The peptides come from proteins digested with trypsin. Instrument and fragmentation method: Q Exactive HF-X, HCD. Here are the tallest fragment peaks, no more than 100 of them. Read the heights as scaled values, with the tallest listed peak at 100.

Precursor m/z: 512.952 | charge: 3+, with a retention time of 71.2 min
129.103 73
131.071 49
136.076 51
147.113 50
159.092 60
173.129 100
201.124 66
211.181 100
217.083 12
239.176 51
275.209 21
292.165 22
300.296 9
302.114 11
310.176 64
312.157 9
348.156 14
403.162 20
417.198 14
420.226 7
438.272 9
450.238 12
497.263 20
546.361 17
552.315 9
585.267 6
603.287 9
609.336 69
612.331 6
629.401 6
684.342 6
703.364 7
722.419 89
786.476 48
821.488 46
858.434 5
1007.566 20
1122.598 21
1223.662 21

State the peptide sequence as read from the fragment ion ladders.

At charge 3+, a precursor m/z of 512.952 gives a neutral mass of 1535.834 Da.

Reading the y ions from the C-terminus, with water plus a proton (19.018) as the start:
y1 147.113: +128.095 = K
y2 275.209: +128.096 = K
y3 438.272: +163.063 = Y
y4 552.315: +114.043 = N
y5 609.336: +57.021 = G
y6 722.419: +113.083 = L/I
y7 821.488: +99.069 = V
y8 1007.566: +186.078 = W
y9 1122.598: +115.032 = D
From the last y ion up to MH+: 414.24 = residues left unassigned

From these steps alone: [414.24]DWVLGNYKK. Leu and Ile weigh the same, so both are written L.

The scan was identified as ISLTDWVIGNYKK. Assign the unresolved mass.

The gap of 414.24 is ISLT, calculated 414.248.
The peptide's calculated mass is 1535.835 Da.

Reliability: 99%
Explained peaks:
129.103,y1-H2O
136.076,imm Y
147.113,y1
159.092,imm W
173.129,a2
201.124,b2
217.083,internal-TD
275.209,y2
292.165,internal-YK
302.114,internal-DW
403.162,internal-TDW
417.198,internal-SLTD
438.272,y3
552.315,y4
609.336,y5
612.331,y10++
722.419,y6
821.488,y7
1007.566,y8
1122.598,y9